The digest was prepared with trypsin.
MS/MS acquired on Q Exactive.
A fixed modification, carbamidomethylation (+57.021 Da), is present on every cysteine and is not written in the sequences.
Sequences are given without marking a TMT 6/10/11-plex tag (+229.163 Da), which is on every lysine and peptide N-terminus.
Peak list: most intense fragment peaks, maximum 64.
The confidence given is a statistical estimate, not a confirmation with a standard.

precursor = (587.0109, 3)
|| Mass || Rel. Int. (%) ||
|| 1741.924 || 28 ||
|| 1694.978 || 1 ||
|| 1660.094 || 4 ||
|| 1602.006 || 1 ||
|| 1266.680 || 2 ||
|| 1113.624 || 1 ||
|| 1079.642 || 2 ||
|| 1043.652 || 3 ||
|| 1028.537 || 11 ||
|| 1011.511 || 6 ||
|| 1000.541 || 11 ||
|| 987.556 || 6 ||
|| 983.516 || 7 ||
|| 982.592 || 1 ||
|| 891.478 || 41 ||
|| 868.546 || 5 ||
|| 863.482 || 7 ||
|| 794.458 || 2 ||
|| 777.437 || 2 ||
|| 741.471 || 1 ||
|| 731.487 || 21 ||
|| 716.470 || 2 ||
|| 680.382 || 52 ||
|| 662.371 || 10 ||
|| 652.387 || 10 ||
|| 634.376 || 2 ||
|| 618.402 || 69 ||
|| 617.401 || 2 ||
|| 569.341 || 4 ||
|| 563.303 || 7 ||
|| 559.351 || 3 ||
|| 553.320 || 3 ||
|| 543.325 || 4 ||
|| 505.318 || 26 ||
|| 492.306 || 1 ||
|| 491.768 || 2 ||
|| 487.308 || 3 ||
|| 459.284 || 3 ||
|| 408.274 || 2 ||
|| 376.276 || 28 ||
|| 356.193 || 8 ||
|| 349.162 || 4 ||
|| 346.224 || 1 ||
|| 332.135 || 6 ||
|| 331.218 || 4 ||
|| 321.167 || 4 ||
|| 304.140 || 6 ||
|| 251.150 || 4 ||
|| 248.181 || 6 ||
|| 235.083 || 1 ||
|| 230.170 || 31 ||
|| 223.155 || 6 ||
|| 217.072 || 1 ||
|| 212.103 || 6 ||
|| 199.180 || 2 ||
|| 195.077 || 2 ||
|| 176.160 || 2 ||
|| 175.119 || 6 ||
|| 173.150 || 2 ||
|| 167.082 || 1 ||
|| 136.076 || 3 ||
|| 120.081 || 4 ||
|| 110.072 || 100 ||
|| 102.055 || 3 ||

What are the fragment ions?
ion	m/z
y1 +K	376.28
y2 +E	505.32
y3 +I	618.40
y4 +I	731.49
y5 +H	868.55
y6 +N	982.59
y7 +P	1079.64
b1 +T	331.22
b4 +YSV	680.38
b5 +P	777.44
b6 +N	891.48
b7 +H	1028.54
y2-H2O	487.31
b3-H2O	563.30
b4-H2O	662.37
b7-NH3	1011.51
a3	553.32
a4	652.39
a6	863.48
a7	1000.54
internal-PN	212.10
internal-HI-CO	223.16
internal-HI	251.15
internal-PNH	349.16
immonium E	102.06
immonium H	110.07
immonium Y	136.08
whole tag	230.17

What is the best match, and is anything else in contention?
* TYSVPNHIIEK, probability 99%

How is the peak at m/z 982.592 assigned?
The peak at m/z 982.592 belongs to y6, i.e. the last 6 residues (NHIIEK), charge 1+.

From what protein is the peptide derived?
Probable transcriptional regulatory protein SAV0669 (SAV0669, P67181), residues 56 to 66.

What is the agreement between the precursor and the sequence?
From the calculated m/z, 587.0100, an error of +1.5 ppm follows.